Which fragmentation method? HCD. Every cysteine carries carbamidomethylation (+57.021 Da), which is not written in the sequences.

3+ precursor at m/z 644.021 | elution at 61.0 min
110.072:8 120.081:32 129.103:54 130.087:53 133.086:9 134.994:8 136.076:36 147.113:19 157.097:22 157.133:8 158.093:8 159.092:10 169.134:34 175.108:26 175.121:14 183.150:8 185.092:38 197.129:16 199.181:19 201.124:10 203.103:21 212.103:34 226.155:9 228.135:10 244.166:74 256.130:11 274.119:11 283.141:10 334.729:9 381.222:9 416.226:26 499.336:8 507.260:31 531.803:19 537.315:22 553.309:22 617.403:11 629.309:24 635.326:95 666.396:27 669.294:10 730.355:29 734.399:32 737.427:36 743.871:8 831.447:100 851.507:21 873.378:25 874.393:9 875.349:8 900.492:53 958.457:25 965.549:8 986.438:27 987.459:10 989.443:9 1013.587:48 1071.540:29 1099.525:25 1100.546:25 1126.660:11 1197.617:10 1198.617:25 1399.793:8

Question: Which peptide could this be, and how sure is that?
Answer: TTASGISWILYALATHPK
Certainty: 99%
Also possible: n/a

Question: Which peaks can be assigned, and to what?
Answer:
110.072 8 Imm-H
120.081 32 ?
129.103 54 y1-H2O
130.087 53 y1-NH3
133.086 9 ?
134.994 8 ?
136.076 36 Imm-Y
147.113 19 y1
157.097 22 ?
157.133 8 ?
158.093 8 ?
159.092 10 Imm-W
169.134 34 ?
175.108 26 a2
175.121 14 ?
183.150 8 ?
185.092 38 b2-H2O
197.129 16 ?
199.181 19 ?
201.124 10 ?
203.103 21 b2
212.103 34 ?
226.155 9 y2-H2O
228.135 10 ?
244.166 74 y2
256.130 11 b3-H2O
274.119 11 ?
283.141 10 ?
334.729 9 ?
381.222 9 y3
416.226 26 ?
499.336 8 ?
507.260 31 ?
531.803 19 ?
537.315 22 ?
553.309 22 y5
617.403 11 ?
629.309 24 ?
635.326 95 ?
666.396 27 y6
669.294 10 ?
730.355 29 ?
734.399 32 ?
737.427 36 y7
743.871 8 ?
831.447 100 ?
851.507 21 ?
873.378 25 ?
874.393 9 ?
875.349 8 ?
900.492 53 y8
958.457 25 ?
965.549 8 ?
986.438 27 ?
987.459 10 ?
989.443 9 ?
1013.587 48 y9
1071.540 29 ?
1099.525 25 ?
1100.546 25 ?
1126.660 11 y10
1197.617 10 ?
1198.617 25 ?
1399.793 8 y12

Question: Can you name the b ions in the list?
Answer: b2.